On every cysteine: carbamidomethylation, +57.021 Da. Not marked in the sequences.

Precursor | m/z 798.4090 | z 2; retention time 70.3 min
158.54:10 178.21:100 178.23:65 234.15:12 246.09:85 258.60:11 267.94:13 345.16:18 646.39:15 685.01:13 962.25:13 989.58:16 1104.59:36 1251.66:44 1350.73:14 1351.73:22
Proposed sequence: MNVFDTELK(+114.04)GLSK
ID confidence: high
PTMs: a diglycine remnant of ubiquitin on K9; Formula: C69H114N18O23S; Calculated monoisotopic mass: 1594.8025 Da; Precursor mass error: +0.6 ppm; Matched intensity: 54%; Backbone bonds with an ion: 6 of 12; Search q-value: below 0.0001; Protein: Sarcoplasmic/endoplasmic reticulum calcium ATPase 2 (ATP2A2, P16615); Precursor neutral mass: 1594.803 Da; Order not fixed by the main ion series: M1-N2, T6-L8, K9-L11, S12-K13
Fragment annotation:
158.54 10 unknown
178.21 100 unknown
178.23 65 unknown
234.15 12 y2
246.09 85 b2
258.60 11 unknown
267.94 13 unknown
345.16 18 b3
646.39 15 y5
685.01 13 unknown
962.25 13 unknown
989.58 16 y8
1104.59 36 y9
1251.66 44 y10
1350.73 14 y11
1351.73 22 y11 M+1

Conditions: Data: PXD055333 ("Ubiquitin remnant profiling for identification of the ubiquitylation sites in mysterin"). Taxonomy: Homo sapiens. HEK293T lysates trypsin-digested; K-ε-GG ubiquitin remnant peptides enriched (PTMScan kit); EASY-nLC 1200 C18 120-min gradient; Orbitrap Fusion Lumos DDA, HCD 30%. Conditions of this sample: strain: HEK293T; material: cells; genotype: mysterin ATPase mutant (K2426A/K2775A) overexpression; extract: K-ε-GG ubiquitin remnant peptide enrichment. The proteins were cleaved with trypsin. Fragmentation was carried out by HCD, with Orbitrap Fusion Lumos as the instrument.